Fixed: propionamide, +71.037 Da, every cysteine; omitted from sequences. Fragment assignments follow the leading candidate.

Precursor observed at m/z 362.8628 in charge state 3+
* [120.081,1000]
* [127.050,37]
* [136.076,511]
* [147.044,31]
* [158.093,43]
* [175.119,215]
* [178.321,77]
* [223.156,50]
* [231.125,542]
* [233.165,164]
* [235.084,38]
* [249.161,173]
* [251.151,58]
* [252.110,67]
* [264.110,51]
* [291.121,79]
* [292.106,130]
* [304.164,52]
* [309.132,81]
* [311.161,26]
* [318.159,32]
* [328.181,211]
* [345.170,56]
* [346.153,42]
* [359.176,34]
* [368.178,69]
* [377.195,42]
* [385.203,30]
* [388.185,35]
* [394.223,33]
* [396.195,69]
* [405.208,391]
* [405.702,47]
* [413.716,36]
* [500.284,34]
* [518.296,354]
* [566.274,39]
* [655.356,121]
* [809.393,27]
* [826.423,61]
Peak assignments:
ion	m/z
y1+ +R	175.119
y2+ +E	304.164
y3+ +T	405.208
y4+ +L	518.296
y5+ +H	655.356
y5++	328.181
y6++ +N	385.203
y7+ +G	826.423
y7++	413.716
y1-NH3+	158.093
y3-NH3+	388.185
y4-H2O+	500.284
y7-NH3+	809.393
a2+	233.165
internal HL-CO	223.156
internal HL	251.151
internal NH	252.110
internal GNH	309.132
immonium F	120.081
Likeliest peptide: FIGNHLTER
Match probability: 0.99
Modifications: none | Chemical formula: C48H75N15O14 | Calculated mass: 1085.5618 Da | Error: +4.4 ppm | Observed mass: 1085.567 Da | Residues whose order the peaks leave open: F1-I2

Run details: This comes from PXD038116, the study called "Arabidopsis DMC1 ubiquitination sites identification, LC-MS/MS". In vitro ubiquitinated recombinant DMC1 reduced with DTT, alkylated with acrylamide, FASP trypsin digestion; nanoLC (EASY-nLC 1200, C18) on Orbitrap Fusion Lumos, data-dependent HCD MS/MS. Recorded for this sample: organism: Arabidopsis thaliana; material: recombinant DMC1 protein purified from Escherichia coli; treatment: in vitro ubiquitination assay. Peptides were produced with trypsin as the protease. The mass spectrometer used for acquisition was Orbitrap Fusion Lumos.